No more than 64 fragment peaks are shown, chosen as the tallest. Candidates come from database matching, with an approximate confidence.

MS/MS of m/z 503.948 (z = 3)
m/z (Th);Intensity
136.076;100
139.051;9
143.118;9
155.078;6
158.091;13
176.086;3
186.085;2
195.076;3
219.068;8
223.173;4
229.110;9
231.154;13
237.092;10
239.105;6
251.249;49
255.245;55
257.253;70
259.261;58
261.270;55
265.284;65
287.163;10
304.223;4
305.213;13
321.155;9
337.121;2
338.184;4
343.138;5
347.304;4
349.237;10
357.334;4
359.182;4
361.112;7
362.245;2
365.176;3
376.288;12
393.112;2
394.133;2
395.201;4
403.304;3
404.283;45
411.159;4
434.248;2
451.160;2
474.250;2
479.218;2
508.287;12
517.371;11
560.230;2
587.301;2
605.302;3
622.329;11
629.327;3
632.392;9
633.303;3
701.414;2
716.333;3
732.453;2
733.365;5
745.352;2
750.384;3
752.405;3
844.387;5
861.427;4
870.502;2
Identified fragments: y2 (338.184) | y4 (508.287) | y5 (622.329) | y6 (750.384) | b1 (404.283) | b2 (517.371) | b3 (632.392) | y1-NH3 (158.091) | y2-NH3 (321.155) | y5-NH3 (605.302) | y6-NH3 (733.365) | y7-NH3 (861.427) | b5-H2O (870.502) | a1 (376.288) | Y immonium (136.076) | whole tag (305.213)
ID: (+304.21)-VIDQQNGLYR
Assignment confidence: 99%
PTMs: a TMTpro tag on the N-terminus
Theoretical neutral mass: 1508.8272 Da
Matched intensity: 32%
Backbone bonds with an ion: 7 of 9
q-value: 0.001
Neutral mass: 1508.822 Da
Stretches of unproven order: G7-L8, Y9-R10

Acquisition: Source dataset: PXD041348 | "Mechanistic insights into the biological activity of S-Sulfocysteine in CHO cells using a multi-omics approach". Sample organism: Cricetulus griseus. Cell pellets lysed in RIPA, reduced/alkylated, on-bead trypsin digestion (KingFisher), TMTpro 16plex labeling, mixed, high-pH reversed-phase fractionation; nanoLC on Aurora C18 column with timsTOF Pro in DDA-PASEF positive mode. The sample: run type: fraction series; strain: CHO-K1 GS; material: cells; extract: tryptic peptides, high pH reversed-phase fraction; fraction: fraction 2. Cleaved with trypsin. Acquired on timsTOF Pro.